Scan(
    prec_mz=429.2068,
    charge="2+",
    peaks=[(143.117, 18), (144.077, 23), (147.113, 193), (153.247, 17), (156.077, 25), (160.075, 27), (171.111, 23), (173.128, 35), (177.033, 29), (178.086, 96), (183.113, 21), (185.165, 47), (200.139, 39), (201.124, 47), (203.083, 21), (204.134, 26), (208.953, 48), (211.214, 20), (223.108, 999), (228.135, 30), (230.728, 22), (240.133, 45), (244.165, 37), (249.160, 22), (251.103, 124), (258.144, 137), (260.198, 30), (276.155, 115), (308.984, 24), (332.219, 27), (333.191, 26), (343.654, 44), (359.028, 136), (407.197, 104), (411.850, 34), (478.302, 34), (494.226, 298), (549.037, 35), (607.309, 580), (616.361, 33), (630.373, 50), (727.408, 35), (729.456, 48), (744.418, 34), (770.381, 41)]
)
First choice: SYLSMEK
P(correct): 99%
Chemical formula: C37H60N8O13S
Error: -1.2 ppm
Protein: Methylcrotonoyl-CoA carboxylase subunit alpha, mitochondrial (MCCC1, Q96RQ3)
Protein positions: 106-112
Taxon: Homo sapiens
Specificity: one end was not made by the enzyme
Order not shown by the fragments: none
Fragment ions:
a2: 223.108
y5: 607.309
y4: 494.226
y1: 147.113
y2-H2O: 258.144
b2: 251.103
y2: 276.155
y3: 407.197
int. LS: 201.124
y6: 770.381
int. LS-CO: 173.128
int. LS-H2O: 183.113

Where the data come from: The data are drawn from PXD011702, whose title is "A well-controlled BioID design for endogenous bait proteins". Sample species: Homo sapiens. Recorded for this sample: strain: HCT116; material: cells; treatment: doxorubicin and biotin; dose: doxorubicin 1 µM; biotin 50 µM; time: 24 h; medium: McCoy's 5A with dialyzed FBS; extract: streptavidin enrichment of biotinylated proteins. Digested with trypsin. Instrument | Q Exactive. Fragment peaks have been charge-reduced to 1+ wherever their charge could be determined.